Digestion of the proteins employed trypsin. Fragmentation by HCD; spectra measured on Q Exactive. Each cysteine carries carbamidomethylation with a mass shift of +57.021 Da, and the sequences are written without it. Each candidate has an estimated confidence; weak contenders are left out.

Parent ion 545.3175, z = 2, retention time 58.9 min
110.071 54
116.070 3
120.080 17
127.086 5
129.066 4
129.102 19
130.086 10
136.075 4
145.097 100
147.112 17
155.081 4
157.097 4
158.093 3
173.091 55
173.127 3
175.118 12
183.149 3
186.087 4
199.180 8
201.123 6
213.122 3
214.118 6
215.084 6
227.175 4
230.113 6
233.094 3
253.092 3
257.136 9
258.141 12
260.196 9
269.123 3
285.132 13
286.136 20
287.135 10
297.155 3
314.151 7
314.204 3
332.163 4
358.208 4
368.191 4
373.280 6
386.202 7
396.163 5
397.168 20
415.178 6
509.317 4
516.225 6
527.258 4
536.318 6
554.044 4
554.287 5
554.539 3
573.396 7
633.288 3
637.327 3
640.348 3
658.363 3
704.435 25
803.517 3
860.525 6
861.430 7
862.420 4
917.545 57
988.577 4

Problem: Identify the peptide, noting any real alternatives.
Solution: TAGGVMTVLIK [99%]

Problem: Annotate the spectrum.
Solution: {"147.112": "y1+", "260.196": "y2+", "373.280": "y3+", "573.396": "y5+", "704.435": "y6+", "860.525": "y8+", "917.545": "y9+", "988.577": "y10+", "173.091": "b2+", "230.113": "b3+", "287.135": "b4+", "386.202": "b5+", "129.102": "y1-H2O+", "130.086": "y1-NH3+", "155.081": "b2-H2O+", "269.123": "b4-H2O+", "368.191": "b5-H2O+", "145.097": "a2+", "358.208": "a5+", "536.318": "precursor-H2O++", "129.066": "internal-AG", "157.097": "internal-GV", "173.127": "internal-TV-CO", "186.087": "internal-AGG", "199.180": "internal-LI-CO", "201.123": "internal-TV", "214.118": "internal-GGV", "215.084": "internal-MT-H2O", "227.175": "internal-LI", "233.094": "internal-MT", "314.151": "internal-VMT-H2O", "314.204": "internal-TVL", "332.163": "internal-VMT"}

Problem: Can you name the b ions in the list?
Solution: b2, b3, b4 and b5.

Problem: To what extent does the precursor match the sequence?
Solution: Using the theoretical m/z of 545.3205, one obtains an error of -5.4 ppm.

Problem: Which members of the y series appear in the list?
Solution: y1, y2, y3, y5, y6, y8, y9 and y10.